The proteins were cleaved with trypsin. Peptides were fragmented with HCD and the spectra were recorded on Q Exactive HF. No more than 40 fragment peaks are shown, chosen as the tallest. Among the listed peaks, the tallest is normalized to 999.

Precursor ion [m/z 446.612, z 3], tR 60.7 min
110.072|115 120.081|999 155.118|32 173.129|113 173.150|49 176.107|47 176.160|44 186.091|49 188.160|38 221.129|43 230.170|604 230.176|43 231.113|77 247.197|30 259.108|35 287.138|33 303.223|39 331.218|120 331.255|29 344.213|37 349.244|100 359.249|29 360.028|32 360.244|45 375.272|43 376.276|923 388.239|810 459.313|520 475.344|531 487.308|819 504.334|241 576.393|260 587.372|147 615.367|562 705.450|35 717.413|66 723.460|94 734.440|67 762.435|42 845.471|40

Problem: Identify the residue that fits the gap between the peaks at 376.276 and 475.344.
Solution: Observed difference: 99.068. Matching residue: valine (V). Residue mass: 99.068.

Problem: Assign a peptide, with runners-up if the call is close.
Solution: [TMT6plex]-TGVQFTVK[TMT6plex]
Match probability: 99%
Next best: none

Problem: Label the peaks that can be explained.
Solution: 376.276 y1+, 475.344 y2+, 576.393 y3+, 723.460 y4+, 331.218 b1+, 388.239 b2+, 487.308 b3+, 615.367 b4+, 762.435 b5+, 359.249 y1-NH3+, 705.450 y4-H2O+, 845.471 b6-H2O+, 303.223 a1+, 360.244 a2+, 459.313 a3+, 587.372 a4+, 734.440 a5+, 120.081 F immonium, 230.170 tag ion